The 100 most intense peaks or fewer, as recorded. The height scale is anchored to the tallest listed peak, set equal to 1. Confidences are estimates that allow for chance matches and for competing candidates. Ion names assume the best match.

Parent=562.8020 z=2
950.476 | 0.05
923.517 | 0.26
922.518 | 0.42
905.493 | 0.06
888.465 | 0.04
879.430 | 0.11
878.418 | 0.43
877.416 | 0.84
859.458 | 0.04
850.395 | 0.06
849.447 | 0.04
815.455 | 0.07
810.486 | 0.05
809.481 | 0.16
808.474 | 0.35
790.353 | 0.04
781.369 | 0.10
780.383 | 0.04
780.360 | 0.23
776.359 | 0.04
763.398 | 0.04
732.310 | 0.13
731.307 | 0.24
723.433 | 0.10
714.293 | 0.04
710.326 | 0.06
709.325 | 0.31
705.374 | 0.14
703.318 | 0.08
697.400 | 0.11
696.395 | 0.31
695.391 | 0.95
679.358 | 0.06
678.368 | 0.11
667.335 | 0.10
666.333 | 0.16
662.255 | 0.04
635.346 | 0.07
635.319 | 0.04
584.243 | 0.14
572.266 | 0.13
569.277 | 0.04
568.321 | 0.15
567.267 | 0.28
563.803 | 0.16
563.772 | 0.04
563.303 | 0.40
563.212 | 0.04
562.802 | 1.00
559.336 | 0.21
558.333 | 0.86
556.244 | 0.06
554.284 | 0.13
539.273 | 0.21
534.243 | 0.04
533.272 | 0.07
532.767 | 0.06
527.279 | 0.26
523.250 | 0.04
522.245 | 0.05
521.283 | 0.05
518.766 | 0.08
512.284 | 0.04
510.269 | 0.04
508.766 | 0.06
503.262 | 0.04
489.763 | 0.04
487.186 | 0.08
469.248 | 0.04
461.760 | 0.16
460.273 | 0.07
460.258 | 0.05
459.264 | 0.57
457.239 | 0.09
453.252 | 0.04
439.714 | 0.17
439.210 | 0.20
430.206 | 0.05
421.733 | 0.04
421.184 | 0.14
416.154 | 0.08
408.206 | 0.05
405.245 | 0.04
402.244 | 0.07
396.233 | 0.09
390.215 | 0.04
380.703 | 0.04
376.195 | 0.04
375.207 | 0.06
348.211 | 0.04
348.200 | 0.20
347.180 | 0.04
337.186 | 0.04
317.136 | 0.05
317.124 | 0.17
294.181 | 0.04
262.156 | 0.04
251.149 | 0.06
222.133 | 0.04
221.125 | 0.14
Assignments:
m/z 562.802: precursor²⁺
m/z 695.391: y6
m/z 558.333: y5
m/z 459.264: y4
m/z 922.518: y8
m/z 563.303: precursor²⁺ M+1
m/z 808.474: y7
m/z 696.395: y6 M+1
m/z 567.267: b5
m/z 527.279: y9²⁺
m/z 923.517: y8 M+1
m/z 559.336: y5 M+1
m/z 539.273: a5
m/z 348.200: y6²⁺
m/z 317.124: b3
m/z 563.803: precursor²⁺ M+2
m/z 666.333: b6
m/z 461.760: y8²⁺
m/z 809.481: y7 M+1
m/z 554.284: precursor-NH3²⁺
m/z 697.400: y6 M+2
m/z 678.368: y6-NH3
m/z 667.335: b6 M+1
m/z 396.233: y7-NH3²⁺
m/z 518.766: y9-NH3²⁺
m/z 402.244: y3
m/z 905.493: y8-NH3
m/z 251.149: internal-LH
m/z 810.486: y7 M+2
m/z 430.206: b4
m/z 950.476: b9
m/z 453.252: y8-NH3²⁺
Interpretation: AMNLHVGNLR (confidence 99%)
Modifications: none; Elemental formula: C47H81N17O13S; Calculated mass: 1123.5920 Da; Precursor error: -2.3 ppm; Bond coverage: 8 of 9; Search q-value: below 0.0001; Protein match: Tyrosine-protein phosphatase non-receptor type 23 (PTPN23, Q9H3S7); Taxon: Homo sapiens; Order taken from the database: N8-L9

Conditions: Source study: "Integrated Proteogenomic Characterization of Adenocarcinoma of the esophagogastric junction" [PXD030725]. In terms of species, the sample is from Homo sapiens. Recorded for this sample: material: esophagogastric junction tissue. The protease here was trypsin. The measurements were made on autoflex.